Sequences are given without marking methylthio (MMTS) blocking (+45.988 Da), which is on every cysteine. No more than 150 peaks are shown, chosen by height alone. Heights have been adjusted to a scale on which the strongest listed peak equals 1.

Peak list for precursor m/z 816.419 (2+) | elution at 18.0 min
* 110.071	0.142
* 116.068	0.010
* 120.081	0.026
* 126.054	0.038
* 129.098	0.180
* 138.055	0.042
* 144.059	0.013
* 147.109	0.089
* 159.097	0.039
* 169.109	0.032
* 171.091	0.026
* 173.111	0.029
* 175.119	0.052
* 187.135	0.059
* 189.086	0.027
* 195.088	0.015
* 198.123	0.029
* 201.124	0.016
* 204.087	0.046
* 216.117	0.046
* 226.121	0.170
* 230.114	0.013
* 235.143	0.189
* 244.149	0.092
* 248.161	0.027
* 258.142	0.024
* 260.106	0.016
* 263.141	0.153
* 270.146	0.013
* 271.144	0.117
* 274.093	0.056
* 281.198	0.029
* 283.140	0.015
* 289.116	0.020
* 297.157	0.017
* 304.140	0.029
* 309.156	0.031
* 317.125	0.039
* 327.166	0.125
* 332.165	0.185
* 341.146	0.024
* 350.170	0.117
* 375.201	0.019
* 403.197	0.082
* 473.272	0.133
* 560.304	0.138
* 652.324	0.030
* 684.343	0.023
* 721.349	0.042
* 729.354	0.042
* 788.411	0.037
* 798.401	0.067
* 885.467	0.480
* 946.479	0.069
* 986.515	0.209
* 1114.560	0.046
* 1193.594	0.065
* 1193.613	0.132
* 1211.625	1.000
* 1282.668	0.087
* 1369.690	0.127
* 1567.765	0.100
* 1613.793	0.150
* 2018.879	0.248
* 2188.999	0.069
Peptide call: VYSAPQTPEVSPQTK
Match probability: 99%
Modified residues: none; Chemical formula: C72H114N18O25; Intensity explained: 54%; Bonds covered: 10 of 14; Measured neutral mass: 1630.823 Da
Labelled peaks:
y2 +TK	248.161
y4 +PQ	473.272
y5 +S	560.304
y7 +EV	788.411
y8 +P	885.467
y9 +T	986.515
y10 +Q	1114.560
y11 +P	1211.625
y12 +A	1282.668
y13 +S	1369.690
b2 +VY	263.141
b3 +S	350.170
y11-H2O	1193.613
b4-H2O	403.197
b7-H2O	729.354
a2	235.143
internal QT	230.114
internal APQ	297.157
internal PQT-H2O	309.156
internal PQT	327.166

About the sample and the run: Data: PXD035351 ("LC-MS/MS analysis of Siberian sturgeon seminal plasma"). Derived from Acipenser baerii. Enzymatic digestion was performed using trypsin. The experiment used Orbitrap Exploris 480 as its mass spectrometer.